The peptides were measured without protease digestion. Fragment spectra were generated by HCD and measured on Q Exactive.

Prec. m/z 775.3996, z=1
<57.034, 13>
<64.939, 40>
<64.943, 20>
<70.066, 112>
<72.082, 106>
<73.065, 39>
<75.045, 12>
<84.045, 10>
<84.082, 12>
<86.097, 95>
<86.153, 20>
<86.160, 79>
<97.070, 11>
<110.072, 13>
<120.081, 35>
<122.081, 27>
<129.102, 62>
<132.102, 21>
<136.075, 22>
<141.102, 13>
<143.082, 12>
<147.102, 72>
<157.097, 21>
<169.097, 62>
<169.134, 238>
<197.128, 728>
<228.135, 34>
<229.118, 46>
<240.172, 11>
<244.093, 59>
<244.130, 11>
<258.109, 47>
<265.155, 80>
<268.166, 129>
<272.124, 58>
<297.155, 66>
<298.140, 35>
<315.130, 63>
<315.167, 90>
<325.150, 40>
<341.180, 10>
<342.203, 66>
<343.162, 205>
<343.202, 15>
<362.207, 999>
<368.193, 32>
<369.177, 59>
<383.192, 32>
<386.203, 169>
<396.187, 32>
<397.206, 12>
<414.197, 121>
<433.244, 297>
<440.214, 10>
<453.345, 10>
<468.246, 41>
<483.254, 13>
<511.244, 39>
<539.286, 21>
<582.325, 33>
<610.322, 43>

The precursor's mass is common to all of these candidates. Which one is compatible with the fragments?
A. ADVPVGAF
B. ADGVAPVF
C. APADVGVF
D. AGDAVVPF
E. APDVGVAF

Option B, ADGVAPVF.

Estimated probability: 90%
Alternative assignments: DQVAPVF (5%)
Peak labels (first sequence): 265.155: y2+, 362.207: y3+, 433.244: y4+, 244.093: b3+, 343.162: b4+, 414.197: b5+, 610.322: b7+, 325.150: b4-H2O+, 396.187: b5-H2O+, 315.167: a4+, 386.203: a5+, 582.325: a7+, 129.102: GV-CO internal, 141.102: AP-CO internal, 157.097: GV internal, 169.097: AP internal, 169.134: PV-CO internal, 197.128: PV internal, 228.135: GVA internal, 268.166: VAP internal, 272.124: DGV internal, 70.066: immonium P, 72.082: immonium V, 120.081: immonium F